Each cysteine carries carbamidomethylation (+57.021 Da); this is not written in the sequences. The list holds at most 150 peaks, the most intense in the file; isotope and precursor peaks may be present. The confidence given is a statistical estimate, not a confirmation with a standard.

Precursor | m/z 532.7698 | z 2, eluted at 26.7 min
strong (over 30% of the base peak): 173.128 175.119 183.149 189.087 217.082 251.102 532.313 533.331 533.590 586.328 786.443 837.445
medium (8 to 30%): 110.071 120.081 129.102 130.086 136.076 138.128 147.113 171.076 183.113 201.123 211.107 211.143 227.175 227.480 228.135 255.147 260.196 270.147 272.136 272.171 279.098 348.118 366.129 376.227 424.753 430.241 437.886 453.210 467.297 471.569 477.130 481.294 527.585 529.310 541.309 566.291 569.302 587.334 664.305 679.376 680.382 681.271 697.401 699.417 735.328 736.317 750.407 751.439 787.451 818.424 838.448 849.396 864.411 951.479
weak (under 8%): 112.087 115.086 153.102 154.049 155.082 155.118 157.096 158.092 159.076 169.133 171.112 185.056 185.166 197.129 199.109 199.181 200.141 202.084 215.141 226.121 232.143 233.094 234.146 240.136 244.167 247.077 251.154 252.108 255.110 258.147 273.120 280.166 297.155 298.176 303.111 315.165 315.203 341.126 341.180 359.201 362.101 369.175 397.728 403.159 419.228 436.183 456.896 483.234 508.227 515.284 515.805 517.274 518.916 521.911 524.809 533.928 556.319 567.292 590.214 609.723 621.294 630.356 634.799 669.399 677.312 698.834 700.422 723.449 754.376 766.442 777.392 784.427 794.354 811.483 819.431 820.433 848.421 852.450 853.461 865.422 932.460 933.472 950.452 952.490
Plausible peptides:
#1 DYSLGVASPR 0.99
Modified residues: none | Formula: C46H73N13O16 | Mass error: -4.5 ppm | Intensity explained: 26% | Cleavages seen: 8 of 9 | Source protein: Tankyrase 1 binding protein 1 (TNKS1BP1, A0A3Q1N4H7) | Residues: 860-869 | Precursor neutral mass: 1063.525 Da | Stretches of unproven order: D1-Y2
Labelled peaks: 175.12 is y1, 272.17 is y2, 359.20 is y3, 430.24 is y4, 529.31 is y5, 586.33 is y6, 699.42 is y7, 786.44 is y8, 279.10 is b2, 366.13 is b3, 158.09 is y1-NH3, 255.15 is y2-NH3, 569.30 is y6-NH3, 348.12 is b3-H2O, 251.10 is a2, 228.14 is int GVA, 315.17 is int GVAS, 112.09 is R-NH3 immonium, 136.08 is Y immonium, 252.11 is a2 13C, 587.33 is y6 13C, 700.42 is y7 13C, 787.45 is y8 13C
Likely interfering peptide: MNGMLLNDR, charge 2, m/z 532.25; its peaks: 303.11 is b3, 517.27 is y4, 630.36 is y5, 932.46 is y8

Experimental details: The sample originates from Bos taurus. Experimental condition: strain: Holstein; material: rumen epithelium. Enzyme: trypsin. Spectra from Q Exactive HF, fragmentation method HCD.